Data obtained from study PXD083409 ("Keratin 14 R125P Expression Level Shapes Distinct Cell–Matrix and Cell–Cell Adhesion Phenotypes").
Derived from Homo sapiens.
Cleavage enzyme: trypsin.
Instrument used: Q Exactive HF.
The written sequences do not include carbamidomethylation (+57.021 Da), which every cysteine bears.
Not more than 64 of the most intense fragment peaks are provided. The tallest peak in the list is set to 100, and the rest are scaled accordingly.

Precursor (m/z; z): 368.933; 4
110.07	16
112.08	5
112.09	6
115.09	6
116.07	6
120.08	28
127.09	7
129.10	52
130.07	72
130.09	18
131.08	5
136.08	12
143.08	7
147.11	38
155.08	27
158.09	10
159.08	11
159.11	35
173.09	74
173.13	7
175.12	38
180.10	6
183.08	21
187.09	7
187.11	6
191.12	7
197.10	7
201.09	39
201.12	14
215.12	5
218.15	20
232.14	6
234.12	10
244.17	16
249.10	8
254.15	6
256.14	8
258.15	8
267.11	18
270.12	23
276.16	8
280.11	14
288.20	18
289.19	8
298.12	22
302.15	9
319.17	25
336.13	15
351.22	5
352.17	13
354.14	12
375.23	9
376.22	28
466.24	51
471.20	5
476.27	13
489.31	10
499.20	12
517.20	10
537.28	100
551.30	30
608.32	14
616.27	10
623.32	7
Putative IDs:
  LKMPDM[+15.9949]HVNM[+15.9949]PK	40%
  LKM[+15.9949]PDMHVNM[+15.9949]PK	25%
  LKM[+15.9949]PDM[+15.9949]HVNMPK	25%
The peaks do not settle the modification site.
Protein match: Neuroblast differentiation-associated protein AHNAK (AHNAK, Q09666)
Residues: 3281-3292
Protein's organism: Homo sapiens
Observed mass: 1471.703 Da
Fragment ions for the first candidate: 110.07 (immonium H) | 129.10 (y1-H2O) | 130.09 (y1-NH3) | 147.11 (y1) | 244.17 (y2) | 616.27 (y10²⁺)